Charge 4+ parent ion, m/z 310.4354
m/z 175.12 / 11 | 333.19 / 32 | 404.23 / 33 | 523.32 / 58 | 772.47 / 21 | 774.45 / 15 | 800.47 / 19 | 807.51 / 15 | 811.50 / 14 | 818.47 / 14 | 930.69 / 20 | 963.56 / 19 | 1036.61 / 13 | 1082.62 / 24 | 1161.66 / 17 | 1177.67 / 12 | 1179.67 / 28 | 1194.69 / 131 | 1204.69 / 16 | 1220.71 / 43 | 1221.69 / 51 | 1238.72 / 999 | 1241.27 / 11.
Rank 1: RRARPPTAGTR [high]
Mods: none; Molecular formula: C50H91N23O14; Precursor mass error: +0.7 ppm; Share of listed intensity explained: 74%; Backbone bonds with an ion: 5 of 10; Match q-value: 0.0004; Protein: Serine protease 57 (PRSS57, Q6UWY2); Protein positions: 146-156; Neutral mass: 1237.712 Da
Annotated peaks:
m/z 1238.72: precursor
m/z 523.32: b4-NH3
m/z 404.23: y4
m/z 333.19: y3
m/z 1082.62: y10
m/z 963.56: b9
m/z 818.47: b7-NH3
m/z 175.12: y1

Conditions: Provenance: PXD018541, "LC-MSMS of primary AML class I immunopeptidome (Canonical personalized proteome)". This one is from Homo sapiens. Sample conditions: material: xenograft tumor from NSG mouse; clinical group: acute myeloid leukemia; extract: MHC class I peptides. No protease was used to prepare these peptides. These spectra were measured on Q Exactive HF.